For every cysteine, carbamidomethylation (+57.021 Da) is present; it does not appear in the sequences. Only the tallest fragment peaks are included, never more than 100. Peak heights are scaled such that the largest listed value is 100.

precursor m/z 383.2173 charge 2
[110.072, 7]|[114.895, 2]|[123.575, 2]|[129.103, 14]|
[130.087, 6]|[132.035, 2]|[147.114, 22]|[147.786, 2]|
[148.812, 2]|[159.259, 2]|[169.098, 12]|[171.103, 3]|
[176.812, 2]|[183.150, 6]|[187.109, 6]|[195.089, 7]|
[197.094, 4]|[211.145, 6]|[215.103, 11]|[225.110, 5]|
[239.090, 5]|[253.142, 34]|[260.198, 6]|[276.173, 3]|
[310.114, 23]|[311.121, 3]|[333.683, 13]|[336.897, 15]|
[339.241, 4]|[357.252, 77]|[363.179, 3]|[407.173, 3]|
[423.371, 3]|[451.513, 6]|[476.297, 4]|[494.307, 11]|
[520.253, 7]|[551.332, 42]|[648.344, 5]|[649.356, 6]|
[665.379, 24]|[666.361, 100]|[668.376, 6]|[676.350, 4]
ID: VN[+0.9840]GHPLK (confidence 0.99)
Modifications: deamidation on N2
Molecular formula: C34H56N10O10
Monoisotopic mass: 764.4181 Da
Mass error: +2.6 ppm
Intensity explained: 71%
From protein: Protein DDI1 homolog 1 (DDI1, Q8WTU0)
Position in protein: 250-256
Residues the ladder does not order: none
Explained peaks: {"666.361": "y6", "357.252": "y3", "551.332": "y5", "310.114": "internal N[+0.9840]GH", "147.114": "y1", "129.103": "y1-H2O", "333.683": "y6++", "215.103": "b2", "494.307": "y4", "110.072": "imm(H)", "195.089": "internal GH", "187.109": "a2", "211.145": "internal PL", "183.150": "internal PL-CO", "130.087": "y1-NH3", "260.198": "y2", "339.241": "y3-H2O", "476.297": "y4-H2O", "197.094": "b2-H2O", "276.173": "y5++"}

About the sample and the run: The sample derives from Homo sapiens. Protease for the digest: trypsin. Tandem mass spectra were obtained by HCD.